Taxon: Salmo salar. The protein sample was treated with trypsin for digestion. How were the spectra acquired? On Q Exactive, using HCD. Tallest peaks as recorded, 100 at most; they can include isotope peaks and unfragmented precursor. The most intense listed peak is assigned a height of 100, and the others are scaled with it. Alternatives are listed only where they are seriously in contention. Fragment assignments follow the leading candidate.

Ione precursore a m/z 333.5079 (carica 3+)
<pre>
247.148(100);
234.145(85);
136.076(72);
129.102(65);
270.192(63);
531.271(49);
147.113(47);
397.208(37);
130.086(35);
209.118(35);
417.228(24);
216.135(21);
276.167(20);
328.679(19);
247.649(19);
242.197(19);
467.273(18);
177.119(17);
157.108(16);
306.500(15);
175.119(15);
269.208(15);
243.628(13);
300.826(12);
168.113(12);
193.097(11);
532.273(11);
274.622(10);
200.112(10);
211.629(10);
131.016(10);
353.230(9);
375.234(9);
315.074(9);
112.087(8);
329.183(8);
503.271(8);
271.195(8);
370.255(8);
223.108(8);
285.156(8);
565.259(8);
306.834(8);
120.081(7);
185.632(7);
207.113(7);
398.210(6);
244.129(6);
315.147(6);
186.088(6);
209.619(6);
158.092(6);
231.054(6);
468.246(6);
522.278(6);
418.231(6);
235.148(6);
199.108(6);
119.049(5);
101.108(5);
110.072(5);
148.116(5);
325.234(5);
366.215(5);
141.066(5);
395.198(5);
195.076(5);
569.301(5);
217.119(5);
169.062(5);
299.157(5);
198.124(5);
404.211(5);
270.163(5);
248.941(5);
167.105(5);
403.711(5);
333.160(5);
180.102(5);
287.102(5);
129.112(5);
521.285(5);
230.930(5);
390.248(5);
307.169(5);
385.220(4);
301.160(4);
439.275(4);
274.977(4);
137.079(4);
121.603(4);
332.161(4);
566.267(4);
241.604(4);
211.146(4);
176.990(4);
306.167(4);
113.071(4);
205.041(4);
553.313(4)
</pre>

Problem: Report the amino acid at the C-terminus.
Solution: Lysine, written K.

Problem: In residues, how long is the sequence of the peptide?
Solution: Length: 8 residues.

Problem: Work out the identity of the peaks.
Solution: 147.113: y1; 234.145: y2; 397.208: y3; 199.108: y3^2; 468.246: y4; 270.192: b2; 417.228: b3; 209.118: b3^2; 531.271: b4; 129.102: y1-H2O; 130.086: y1-NH3; 216.135: y2-H2O; 217.119: y2-NH3; 565.259: y5-NH3; 353.230: b3-CH4SO; 200.112: b3-H2O^2; 467.273: b4-CH4SO; 129.112: a1; 242.197: a2; 158.092: internal NA-CO; 186.088: internal NA; 101.108: Imm-K; 112.087: Imm-R-NH3; 136.076: Imm-Y; 137.079: Imm-Y 13C; 148.116: y1 13C; 209.619: b3^2 13C; 235.148: y2 13C; 271.195: b2 13C; 398.210: y3 13C; 418.231: b3 13C; 532.273: b4 13C; 566.267: y5-NH3 13C

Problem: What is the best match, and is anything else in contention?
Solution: {"RLM(ox)NAYSK": "very high, 99%"}

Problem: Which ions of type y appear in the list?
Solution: y1, y2, y3 and y4.

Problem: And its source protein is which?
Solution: Apolipoprotein A-II (LOC106605687, A0A1S3RYP1), residues 85 to 92; number of other genes with the same peptide: 1.